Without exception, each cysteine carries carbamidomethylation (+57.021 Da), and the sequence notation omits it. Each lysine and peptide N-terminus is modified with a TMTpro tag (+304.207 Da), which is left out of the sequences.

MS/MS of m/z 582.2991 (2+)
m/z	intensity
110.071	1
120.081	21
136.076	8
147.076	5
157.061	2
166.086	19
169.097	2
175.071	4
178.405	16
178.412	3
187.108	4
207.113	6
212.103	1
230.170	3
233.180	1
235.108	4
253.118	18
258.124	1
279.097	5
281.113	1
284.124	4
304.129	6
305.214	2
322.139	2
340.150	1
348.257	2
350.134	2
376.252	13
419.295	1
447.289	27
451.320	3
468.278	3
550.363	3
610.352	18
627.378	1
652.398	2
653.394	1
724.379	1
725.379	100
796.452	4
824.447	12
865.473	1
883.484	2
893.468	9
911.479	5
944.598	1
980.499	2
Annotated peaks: y1+ (166.09), y2+ (253.12), y3+ (340.15), b1+ (376.25), b2+ (447.29), b3+ (610.35), b4+ (725.38), b5+ (824.45), b6+ (911.48), y2-H2O+ (235.11), y3-H2O+ (322.14), b6-H2O+ (893.47), b7-H2O+ (980.50), a1+ (348.26), a2+ (419.30), a5+ (796.45), a6+ (883.48), int SS-CO (147.08), int SS-H2O (157.06), int VS-H2O (169.10), int SS (175.07), int VS (187.11), int YD (279.10), int AYD (350.13), immonium F (120.08), immonium Y (136.08), tag ion (305.21)
Possible identities:
1. AAYDVSSF | 0.99
Mods: only the fixed ones; Explained intensity: 83%; Cleavages seen: 7 of 7; Protein's organism: Homo sapiens; Precursor neutral mass: 1162.584 Da; Residues whose order the peaks leave open: none

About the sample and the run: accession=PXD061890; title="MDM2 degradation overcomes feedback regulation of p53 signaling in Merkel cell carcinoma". Taxonomy: Homo sapiens. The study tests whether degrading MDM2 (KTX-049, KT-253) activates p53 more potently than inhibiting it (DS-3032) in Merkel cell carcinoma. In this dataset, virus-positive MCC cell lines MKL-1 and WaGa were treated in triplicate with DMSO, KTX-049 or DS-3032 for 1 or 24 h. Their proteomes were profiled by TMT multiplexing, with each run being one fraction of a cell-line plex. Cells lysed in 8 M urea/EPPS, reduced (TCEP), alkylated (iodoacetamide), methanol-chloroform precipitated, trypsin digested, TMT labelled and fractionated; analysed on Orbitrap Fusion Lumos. Digested with trypsin. Instrument: Orbitrap Fusion Lumos, HCD.